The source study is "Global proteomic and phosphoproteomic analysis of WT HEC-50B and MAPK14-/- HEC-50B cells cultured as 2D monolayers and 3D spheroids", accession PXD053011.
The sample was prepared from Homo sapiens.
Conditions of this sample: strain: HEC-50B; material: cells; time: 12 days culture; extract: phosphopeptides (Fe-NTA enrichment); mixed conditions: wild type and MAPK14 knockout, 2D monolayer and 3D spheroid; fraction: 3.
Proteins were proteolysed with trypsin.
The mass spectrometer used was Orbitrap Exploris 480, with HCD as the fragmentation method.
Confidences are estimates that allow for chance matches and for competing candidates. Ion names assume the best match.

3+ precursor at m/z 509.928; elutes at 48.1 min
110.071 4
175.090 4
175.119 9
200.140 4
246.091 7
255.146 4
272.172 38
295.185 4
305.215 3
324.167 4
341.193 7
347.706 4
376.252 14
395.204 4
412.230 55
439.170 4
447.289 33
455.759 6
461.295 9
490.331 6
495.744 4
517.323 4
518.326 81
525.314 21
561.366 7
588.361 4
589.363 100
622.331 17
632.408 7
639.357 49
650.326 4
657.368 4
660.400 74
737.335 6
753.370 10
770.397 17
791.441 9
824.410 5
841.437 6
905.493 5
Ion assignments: [(589.363, "b4"), (518.326, "b3"), (660.400, "b5"), (412.230, "y4-H3PO4"), (639.357, "y6-H3PO4"), (272.172, "y2"), (447.289, "b2"), (525.314, "y5-H3PO4"), (770.397, "y7-H3PO4"), (376.252, "b1"), (791.441, "b6"), (175.119, "y1"), (341.193, "y3-H3PO4"), (246.091, "internal MN"), (561.366, "a4"), (632.408, "a5"), (841.437, "y8-H3PO4"), (737.335, "y6"), (490.331, "a3"), (439.170, "y3"), (255.146, "y2-NH3"), (305.215, "intact tag")]
Proposed sequence: [TMTpro]-AAAAAMNLAS[Phospho]PR
Estimated probability: 99%
Modified residues: a TMTpro tag on the N-terminus and phosphorylation on S10; Chemical formula: C55[13C]7H108N17[15N]2O21PS; Calculated mass: 1526.7601 Da; Bond coverage: 9 of 11; Measured neutral mass: 1526.762 Da; Cleavage: one end was not made by the enzyme